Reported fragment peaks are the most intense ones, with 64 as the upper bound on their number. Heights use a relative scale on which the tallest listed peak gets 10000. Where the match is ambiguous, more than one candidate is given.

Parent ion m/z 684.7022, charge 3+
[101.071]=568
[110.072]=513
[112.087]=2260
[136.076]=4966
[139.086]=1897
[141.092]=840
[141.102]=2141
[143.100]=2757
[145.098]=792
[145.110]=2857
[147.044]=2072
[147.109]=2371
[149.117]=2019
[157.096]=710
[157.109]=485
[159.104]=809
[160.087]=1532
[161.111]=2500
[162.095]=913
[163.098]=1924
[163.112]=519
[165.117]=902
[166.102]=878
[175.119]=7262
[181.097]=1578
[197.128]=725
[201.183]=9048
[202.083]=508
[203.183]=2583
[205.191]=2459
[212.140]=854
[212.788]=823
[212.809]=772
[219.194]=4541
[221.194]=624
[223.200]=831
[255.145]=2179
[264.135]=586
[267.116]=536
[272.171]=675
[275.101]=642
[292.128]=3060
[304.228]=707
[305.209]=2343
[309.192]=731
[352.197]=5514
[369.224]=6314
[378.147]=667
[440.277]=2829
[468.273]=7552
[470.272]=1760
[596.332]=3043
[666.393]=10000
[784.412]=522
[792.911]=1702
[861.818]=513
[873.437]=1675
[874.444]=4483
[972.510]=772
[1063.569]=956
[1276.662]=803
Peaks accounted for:
175.12  y(1) +R
272.17  y(2) +P
369.22  y(3) +P
470.27  y(4) +T
666.39  y(6) +PV
792.91  y(15)^2
468.27  b(1) +(+304.21)-Y
596.33  b(2) +Q
873.44  b(5) +YGG
972.51  b(6) +V
157.11  y(1)-H2O
255.15  y(2)-NH3
352.20  y(3)-NH3
1063.57  y(10)-NH3
1276.66  y(13)-NH3
440.28  a(1)
157.10  int. GV
197.13  int. PV
202.08  int. NS
264.14  int. QY-CO
292.13  int. QY
101.07  Imm-Q
112.09  Imm-R-NH3
136.08  Imm-Y
Proposed peptide: (+304.21)-YQYGGVNSGRPVTPPR 0.99
Monoisotopic mass: 2051.0855 Da | Share of listed intensity explained: 51% | Bonds covered: 9 of 15 | Precursor neutral mass: 2051.085 Da | Stretches of unproven order: Y3-G5, N7-R10, P11-V12

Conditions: Sample origin: Acanthochromis polyacanthus. Recorded for this sample: material: whole brain; time: juvenile, 5 weeks old; extract: protein, tryptic peptides, SCX fractionated; mixed channels: control and elevated CO2 (short-term, long-term, inter-generational) for sensitive and tolerant parental phenotypes. The digest was prepared with trypsin. Acquisition was done on Q Exactive HF.